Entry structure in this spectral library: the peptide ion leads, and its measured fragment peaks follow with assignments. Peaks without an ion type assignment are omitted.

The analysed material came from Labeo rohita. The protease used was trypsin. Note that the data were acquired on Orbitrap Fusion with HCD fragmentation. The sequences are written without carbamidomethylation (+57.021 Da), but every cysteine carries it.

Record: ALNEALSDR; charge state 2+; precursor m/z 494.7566
102.054(56) imm. E
157.132(867) a2
175.117(406) y1
185.127(327) b2
201.122(69) int(LS)
216.096(86) int(NE-CO)
226.080(88) int(NE-H2O)
228.133(78) int(LN)
244.091(249) int(NE)
299.169(121) b3
315.128(123) int(NEA)
377.175(317) y3
411.185(59) b4-NH3
428.211(68) b4
490.258(454) y4
561.294(721) y5
690.337(394) y6
787.352(209) y7-NH3
804.377(999) y7
How sure: 99%